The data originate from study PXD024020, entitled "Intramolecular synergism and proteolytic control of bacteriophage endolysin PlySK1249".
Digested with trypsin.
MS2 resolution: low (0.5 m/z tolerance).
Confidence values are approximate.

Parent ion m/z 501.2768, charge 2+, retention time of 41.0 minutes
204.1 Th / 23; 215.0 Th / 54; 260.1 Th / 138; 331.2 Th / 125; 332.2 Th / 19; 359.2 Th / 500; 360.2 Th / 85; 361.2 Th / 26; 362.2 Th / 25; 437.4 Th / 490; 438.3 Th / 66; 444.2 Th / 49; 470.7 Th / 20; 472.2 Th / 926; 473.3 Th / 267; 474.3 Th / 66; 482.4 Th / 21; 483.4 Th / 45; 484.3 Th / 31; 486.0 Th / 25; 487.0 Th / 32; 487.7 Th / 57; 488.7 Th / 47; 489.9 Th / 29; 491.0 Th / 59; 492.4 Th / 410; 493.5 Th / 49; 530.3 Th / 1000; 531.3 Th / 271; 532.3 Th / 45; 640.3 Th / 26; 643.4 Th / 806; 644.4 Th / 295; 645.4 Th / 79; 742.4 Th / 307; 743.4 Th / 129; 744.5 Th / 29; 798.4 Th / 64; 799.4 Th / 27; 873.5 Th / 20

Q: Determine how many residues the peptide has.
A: Number of residues: 11.

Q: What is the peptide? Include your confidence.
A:
1) GAMVLPAGTGK (very strong)

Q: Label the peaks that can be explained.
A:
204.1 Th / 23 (y2); 215.0 Th / 54 (n/a); 260.1 Th / 138 (b3); 331.2 Th / 125 (a4); 332.2 Th / 19 (n/a); 359.2 Th / 500 (b4); 360.2 Th / 85 (b4 13C); 361.2 Th / 26 (n/a); 362.2 Th / 25 (y4); 437.4 Th / 490 (y9(2+)); 438.3 Th / 66 (n/a); 444.2 Th / 49 (a5); 470.7 Th / 20 (n/a); 472.2 Th / 926 (b5); 473.3 Th / 267 (b5 13C); 474.3 Th / 66 (n/a); 482.4 Th / 21 (n/a); 483.4 Th / 45 (n/a); 484.3 Th / 31 (n/a); 486.0 Th / 25 (n/a); 487.0 Th / 32 (n/a); 487.7 Th / 57 (n/a); 488.7 Th / 47 (n/a); 489.9 Th / 29 (n/a); 491.0 Th / 59 (n/a); 492.4 Th / 410 (precursor-H2O(2+)); 493.5 Th / 49 (n/a); 530.3 Th / 1000 (y6); 531.3 Th / 271 (y6 13C); 532.3 Th / 45 (n/a); 640.3 Th / 26 (b7); 643.4 Th / 806 (y7); 644.4 Th / 295 (y7 13C); 645.4 Th / 79 (n/a); 742.4 Th / 307 (y8); 743.4 Th / 129 (y8 13C); 744.5 Th / 29 (n/a); 798.4 Th / 64 (b9); 799.4 Th / 27 (b9 13C); 873.5 Th / 20 (y9)